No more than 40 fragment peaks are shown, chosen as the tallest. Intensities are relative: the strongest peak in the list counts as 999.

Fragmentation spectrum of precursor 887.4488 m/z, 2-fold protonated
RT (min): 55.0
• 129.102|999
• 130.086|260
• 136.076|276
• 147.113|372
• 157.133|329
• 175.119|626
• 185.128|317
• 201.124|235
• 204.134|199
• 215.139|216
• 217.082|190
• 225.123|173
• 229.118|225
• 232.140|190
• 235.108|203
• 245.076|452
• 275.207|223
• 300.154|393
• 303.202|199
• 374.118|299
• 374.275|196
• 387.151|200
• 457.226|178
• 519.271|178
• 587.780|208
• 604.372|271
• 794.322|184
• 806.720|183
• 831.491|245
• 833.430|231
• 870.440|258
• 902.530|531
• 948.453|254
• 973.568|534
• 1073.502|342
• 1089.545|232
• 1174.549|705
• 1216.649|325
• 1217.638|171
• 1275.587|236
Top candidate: LADEEDQAANLTEVKK, 0.99
Modifications: none | Elemental formula: C74H124N20O30 | Mass error: +2.2 ppm | Backbone bonds with an ion: 10 of 15 | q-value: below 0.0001 | Neutral mass: 1772.883 Da | Order not shown by the fragments: L1-A2, D6-Q7, N10-L11, T12-E13
Fragment ions:
129.102 → y1-H2O
130.086 → y1-NH3
147.113 → y1
157.133 → a2
185.128 → b2
275.207 → y2
300.154 → b3
374.118 → internal DEE
374.275 → y3
604.372 → y5
831.491 → y7
902.530 → y8
973.568 → y9
1216.649 → y11

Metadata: In terms of species, the sample is from Schistosoma mansoni. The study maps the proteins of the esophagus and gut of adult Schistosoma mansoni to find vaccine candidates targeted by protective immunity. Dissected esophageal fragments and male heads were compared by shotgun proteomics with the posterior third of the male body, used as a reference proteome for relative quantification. The sample: material: male head; time: adult, 45 days after mouse infection; sex: male. Protein cleavage by trypsin.